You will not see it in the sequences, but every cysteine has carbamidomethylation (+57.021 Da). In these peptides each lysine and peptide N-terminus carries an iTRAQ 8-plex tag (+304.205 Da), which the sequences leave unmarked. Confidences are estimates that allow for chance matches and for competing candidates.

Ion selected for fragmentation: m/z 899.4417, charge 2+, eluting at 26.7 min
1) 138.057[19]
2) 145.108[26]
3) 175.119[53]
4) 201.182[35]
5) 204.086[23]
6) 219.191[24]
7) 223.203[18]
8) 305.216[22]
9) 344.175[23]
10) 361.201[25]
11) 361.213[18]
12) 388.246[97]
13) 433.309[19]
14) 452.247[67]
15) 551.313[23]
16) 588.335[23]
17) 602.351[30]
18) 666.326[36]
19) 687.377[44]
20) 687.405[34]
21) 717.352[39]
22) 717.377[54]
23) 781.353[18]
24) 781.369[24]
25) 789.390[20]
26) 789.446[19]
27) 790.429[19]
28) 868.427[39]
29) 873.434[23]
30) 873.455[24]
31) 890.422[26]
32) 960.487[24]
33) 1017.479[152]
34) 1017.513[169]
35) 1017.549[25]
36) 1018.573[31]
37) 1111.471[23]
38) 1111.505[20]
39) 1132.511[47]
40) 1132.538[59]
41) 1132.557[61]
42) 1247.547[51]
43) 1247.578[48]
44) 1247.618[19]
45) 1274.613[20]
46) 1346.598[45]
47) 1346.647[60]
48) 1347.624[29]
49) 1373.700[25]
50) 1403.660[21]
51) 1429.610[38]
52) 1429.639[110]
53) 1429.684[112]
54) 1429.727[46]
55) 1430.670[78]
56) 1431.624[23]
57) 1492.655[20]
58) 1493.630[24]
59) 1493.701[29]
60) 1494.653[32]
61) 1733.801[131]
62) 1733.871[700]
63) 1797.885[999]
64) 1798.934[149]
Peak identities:
175.119,y1
361.201,y2
588.335,y4
687.405,y5
873.455,y7
960.487,y8
1017.513,y9
1132.538,y10
1247.578,y11
1346.647,y12
452.247,b1
551.313,b2
781.369,b4
1111.471,b8
344.175,y2-NH3
1274.613,b10-CH4SO
890.422,prec-H2O^2
Proposed sequence: M[+15.9949]VDDGSGEVQVWR
Estimated confidence: 0.90
PTMs: oxidation on M1 | Calculated monoisotopic mass: 1796.8670 Da | Mass error: +1.0 ppm | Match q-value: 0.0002 | Source protein: Villin-1 (VIL1, A0ABI7YPH3) | Residues: 392-404 | Neutral mass: 1796.869 Da | Order not shown by the fragments: G7-E8, Q10-V11

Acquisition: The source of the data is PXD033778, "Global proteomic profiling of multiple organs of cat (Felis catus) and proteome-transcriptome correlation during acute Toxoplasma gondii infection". The sample derives from Felis catus. Recorded for this sample: time: 7 days post-infection. The digestion used trypsin. Measurements were performed with TripleTOF 5600 as the instrument.